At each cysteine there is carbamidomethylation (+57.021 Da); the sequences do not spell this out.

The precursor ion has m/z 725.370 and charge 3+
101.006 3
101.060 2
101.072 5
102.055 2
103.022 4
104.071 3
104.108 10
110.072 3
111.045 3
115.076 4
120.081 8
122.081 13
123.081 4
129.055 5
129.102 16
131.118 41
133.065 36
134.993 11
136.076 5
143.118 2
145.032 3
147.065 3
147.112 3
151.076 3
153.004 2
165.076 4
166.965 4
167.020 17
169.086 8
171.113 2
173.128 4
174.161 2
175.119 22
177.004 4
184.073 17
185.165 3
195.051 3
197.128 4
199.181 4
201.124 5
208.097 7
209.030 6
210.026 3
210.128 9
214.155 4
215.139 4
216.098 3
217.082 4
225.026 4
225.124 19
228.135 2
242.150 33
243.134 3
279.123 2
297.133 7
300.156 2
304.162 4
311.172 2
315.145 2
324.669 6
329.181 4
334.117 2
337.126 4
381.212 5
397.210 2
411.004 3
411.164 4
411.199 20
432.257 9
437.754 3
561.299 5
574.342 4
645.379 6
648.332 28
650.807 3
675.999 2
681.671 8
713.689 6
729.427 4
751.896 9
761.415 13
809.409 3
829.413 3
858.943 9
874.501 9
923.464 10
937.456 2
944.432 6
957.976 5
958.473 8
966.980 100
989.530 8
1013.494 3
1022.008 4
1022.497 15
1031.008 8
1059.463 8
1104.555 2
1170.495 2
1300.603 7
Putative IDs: {"LQSEVDRLEDDLLSEKER": "99%"}
Modified residues: none
Explained intensity: 50%
Cleavages seen: 15 of 17
Explained peaks: 175.12 [y1], 304.16 [y2], 432.26 [y3], 561.30 [y4], 648.33 [y5], 324.67 [y5++], 761.42 [y6], 381.21 [y6++], 874.50 [y7], 437.75 [y7++], 989.53 [y8], 1104.56 [y9], 751.90 [y12++], 809.41 [y13++], 858.94 [y14++], 923.46 [y15++], 966.98 [y16++], 1031.01 [y17++], 242.15 [b2], 329.18 [b3], 1300.60 [b11], 650.81 [b11++], 957.98 [y16-H2O++], 958.47 [y16-NH3++], 1022.01 [y17-H2O++], 1022.50 [y17-NH3++], 225.12 [b2-NH3], 311.17 [b3-H2O], 214.16 [a2], 173.13 [LS-CO internal], 201.12 [LS internal], 215.14 [LE-CO internal], 216.10 [QS internal], 217.08 [SE internal], 243.13 [LE internal], 101.07 [imm(Q)], 102.06 [imm(E)]

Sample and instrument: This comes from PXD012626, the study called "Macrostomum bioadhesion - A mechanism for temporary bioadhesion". Organism(s): Macrostomum lignano. Sample conditions: strain: DV1. Digest: trypsin. Which instrument and fragmentation? Q Exactive and HCD.